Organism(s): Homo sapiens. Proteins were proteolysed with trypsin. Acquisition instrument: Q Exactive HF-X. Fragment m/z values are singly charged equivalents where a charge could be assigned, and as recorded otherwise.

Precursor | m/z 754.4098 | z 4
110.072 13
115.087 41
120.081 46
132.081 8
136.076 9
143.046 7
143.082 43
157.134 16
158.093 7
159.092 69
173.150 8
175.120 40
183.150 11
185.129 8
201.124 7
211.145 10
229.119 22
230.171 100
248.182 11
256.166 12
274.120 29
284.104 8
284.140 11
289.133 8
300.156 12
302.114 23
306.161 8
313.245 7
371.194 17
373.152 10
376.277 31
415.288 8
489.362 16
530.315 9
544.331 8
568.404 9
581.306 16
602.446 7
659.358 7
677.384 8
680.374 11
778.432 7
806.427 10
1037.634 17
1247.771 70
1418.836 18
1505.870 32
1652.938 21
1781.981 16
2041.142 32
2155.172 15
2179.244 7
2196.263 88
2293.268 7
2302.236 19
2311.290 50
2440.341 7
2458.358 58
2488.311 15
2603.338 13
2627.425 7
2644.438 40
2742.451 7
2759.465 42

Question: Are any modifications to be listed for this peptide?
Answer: Yes; a TMT 6/10/11-plex tag on K9 and a TMT 6/10/11-plex tag on K17.

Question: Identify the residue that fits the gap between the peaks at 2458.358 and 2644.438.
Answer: The spacing comes out at 186.080. That corresponds to tryptophan (W), residue mass 186.079.

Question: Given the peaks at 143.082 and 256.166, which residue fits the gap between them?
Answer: The spacing comes out at 113.084. That corresponds to leucine or isoleucine (L/I), residue mass 113.084.

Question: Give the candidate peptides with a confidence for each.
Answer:
1. AAIDWFDGK[TMT6plex]EFSGNPIK[TMT6plex]VSFATR | secure, 99%

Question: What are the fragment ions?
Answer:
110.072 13 ?
115.087 41 a2+
120.081 46 imm F
132.081 8 ?
136.076 9 ?
143.046 7 ?
143.082 43 b2+
157.134 16 AI-CO internal
158.093 7 y1-NH3+
159.092 69 imm W
173.150 8 ?
175.120 40 y1+
183.150 11 PI-CO internal
185.129 8 AI internal
201.124 7 ID-CO internal
211.145 10 PI internal
229.119 22 ID internal
230.171 100 intact tag
248.182 11 ?
256.166 12 b3+
274.120 29 DW-CO internal
284.104 8 ?
284.140 11 ?
289.133 8 ?
300.156 12 AID internal
302.114 23 DW internal
306.161 8 ?
313.245 7 ?
371.194 17 b4+
373.152 10 ?
376.277 31 ?
415.288 8 GK[TMT6plex] internal
489.362 16 ?
530.315 9 DGK[TMT6plex] internal
544.331 8 GK[TMT6plex]E internal
568.404 9 PIK[TMT6plex] internal
581.306 16 y5+
602.446 7 ?
659.358 7 DGK[TMT6plex]E internal
677.384 8 FDGK[TMT6plex] internal
680.374 11 y6+
778.432 7 ?
806.427 10 ?
1037.634 17 y7+
1247.771 70 y9+
1418.836 18 y11+
1505.870 32 y12+
1652.938 21 y13+
1781.981 16 y14+
2041.142 32 ?
2155.172 15 ?
2179.244 7 y16-NH3+
2196.263 88 y16+
2293.268 7 y17-H2O+
2302.236 19 ?
2311.290 50 y17+
2440.341 7 y18-H2O+
2458.358 58 y18+
2488.311 15 ?
2603.338 13 ?
2627.425 7 y19-NH3+
2644.438 40 y19+
2742.451 7 y20-NH3+
2759.465 42 y20+